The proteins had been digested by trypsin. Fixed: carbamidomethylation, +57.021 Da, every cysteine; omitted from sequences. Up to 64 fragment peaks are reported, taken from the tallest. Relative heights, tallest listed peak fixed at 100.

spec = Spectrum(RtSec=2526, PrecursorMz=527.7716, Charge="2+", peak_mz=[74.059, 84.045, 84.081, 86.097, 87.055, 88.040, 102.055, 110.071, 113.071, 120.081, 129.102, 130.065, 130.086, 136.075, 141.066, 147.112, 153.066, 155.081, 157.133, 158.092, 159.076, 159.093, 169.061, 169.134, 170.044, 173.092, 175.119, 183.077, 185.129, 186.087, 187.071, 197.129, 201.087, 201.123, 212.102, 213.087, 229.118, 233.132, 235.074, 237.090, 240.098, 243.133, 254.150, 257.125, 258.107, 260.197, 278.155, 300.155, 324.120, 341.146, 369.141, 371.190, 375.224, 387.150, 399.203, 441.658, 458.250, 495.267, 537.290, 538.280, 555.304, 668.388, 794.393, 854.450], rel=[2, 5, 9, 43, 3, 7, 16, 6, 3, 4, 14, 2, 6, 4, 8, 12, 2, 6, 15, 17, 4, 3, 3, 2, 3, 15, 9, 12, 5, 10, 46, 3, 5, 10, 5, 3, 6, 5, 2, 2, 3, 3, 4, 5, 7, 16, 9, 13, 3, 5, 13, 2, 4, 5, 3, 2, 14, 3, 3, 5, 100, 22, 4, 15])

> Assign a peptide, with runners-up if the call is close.
EAGELPPWR, very high, 99%

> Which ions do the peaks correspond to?
84.045 = immonium E-H2O, 86.097 = immonium L/I, 102.055 = a1, 158.092 = y1-NH3, 159.076 = GE-CO internal, 159.093 = immonium W, 169.061 = GE-H2O internal, 173.092 = a2, 175.119 = y1, 183.077 = b2-H2O, 187.071 = GE internal, 201.087 = b2, 240.098 = b3-H2O, 243.133 = EL internal, 258.107 = b3, 278.155 = y4(2+), 300.155 = GEL internal, 369.141 = b4-H2O, 371.190 = AGEL internal, 387.150 = b4, 458.250 = y3, 537.290 = y4-H2O, 538.280 = y4-NH3, 555.304 = y4, 668.388 = y5, 854.450 = y7

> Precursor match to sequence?
theoretical_mz=527.7694; error=+4.1 ppm.

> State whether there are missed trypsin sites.
It has none.